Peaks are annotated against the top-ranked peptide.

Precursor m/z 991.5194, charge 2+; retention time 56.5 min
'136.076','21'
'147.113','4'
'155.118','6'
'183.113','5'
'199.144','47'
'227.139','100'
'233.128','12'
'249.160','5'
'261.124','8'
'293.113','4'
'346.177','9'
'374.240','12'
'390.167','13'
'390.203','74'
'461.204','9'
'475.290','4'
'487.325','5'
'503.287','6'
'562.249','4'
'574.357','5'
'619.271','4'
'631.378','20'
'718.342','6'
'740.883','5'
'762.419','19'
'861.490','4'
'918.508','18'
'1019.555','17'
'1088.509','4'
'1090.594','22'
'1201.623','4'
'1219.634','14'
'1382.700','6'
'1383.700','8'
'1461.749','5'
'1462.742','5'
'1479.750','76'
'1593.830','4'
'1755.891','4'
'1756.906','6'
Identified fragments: 136.08 = immonium Y; 147.11 = y1; 199.14 = a2; 227.14 = b2; 233.13 = PY-CO internal; 261.12 = PY internal; 293.11 = YE internal; 374.24 = y4; 390.17 = PYE internal; 390.20 = b3; 461.20 = PYEA internal; 475.29 = a4; 487.33 = y5; 503.29 = b4; 562.25 = PYEAT internal; 574.36 = y6; 619.27 = PYEATG internal; 631.38 = y7; 762.42 = y8; 861.49 = y9; 918.51 = y10; 1019.56 = y11; 1090.59 = y12; 1201.62 = y13-H2O; 1219.63 = y13; 1382.70 = y14; 1383.70 = y14 M+1; 1461.75 = y15-H2O; 1462.74 = y15-H2O M+1; 1479.75 = y15; 1755.89 = y17; 1756.91 = y17 M+1
Peptide candidates: {"[Delta:H(2)C(2)]-TVYLPYEATGVMGSIGGIK": 0.85}
Precursor error: +0.6 ppm
Explained intensity: 93%
Cleavages seen: 15 of 18
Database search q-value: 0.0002
Observed mass: 1981.024 Da
Order taken from the database: T1-V2, G16-I18

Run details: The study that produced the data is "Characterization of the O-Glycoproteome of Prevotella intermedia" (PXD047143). The sample was obtained from Prevotella intermedia ATCC 25611 = DSM 20706. Peptides were produced with trypsin as the protease. Data acquired on Orbitrap Fusion Lumos.